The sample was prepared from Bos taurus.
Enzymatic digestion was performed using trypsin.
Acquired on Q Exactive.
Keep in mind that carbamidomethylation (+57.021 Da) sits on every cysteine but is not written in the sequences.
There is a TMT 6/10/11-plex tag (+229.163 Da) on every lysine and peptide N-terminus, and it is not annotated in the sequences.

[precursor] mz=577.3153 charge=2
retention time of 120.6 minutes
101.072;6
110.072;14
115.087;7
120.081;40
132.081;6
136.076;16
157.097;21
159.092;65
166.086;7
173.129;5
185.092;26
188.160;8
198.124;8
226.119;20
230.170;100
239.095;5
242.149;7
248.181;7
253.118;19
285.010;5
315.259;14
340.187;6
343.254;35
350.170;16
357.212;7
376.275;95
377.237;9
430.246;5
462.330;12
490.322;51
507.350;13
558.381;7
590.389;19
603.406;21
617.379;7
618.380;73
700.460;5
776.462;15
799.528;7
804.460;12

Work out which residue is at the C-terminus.
Phenylalanine (F)

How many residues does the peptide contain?
Residues: 7.

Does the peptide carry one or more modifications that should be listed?
No, none to report.

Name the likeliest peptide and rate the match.
IFQWPSF (high)

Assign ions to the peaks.
- 101.072: imm. Q
- 120.081: imm. F
- 157.097: internal PS-CO
- 159.092: imm. W
- 166.086: y1
- 185.092: internal PS
- 230.170: cleaved tag
- 253.118: y2
- 315.259: a1
- 343.254: b1
- 350.170: y3
- 462.330: a2
- 490.322: b2
- 590.389: a3
- 618.380: b3
- 776.462: a4
- 804.460: b4

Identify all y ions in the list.
y1, y2 and y3.

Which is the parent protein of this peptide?
Pregnancy zone protein (LOC506828, F1MJK3), residues 170 to 176.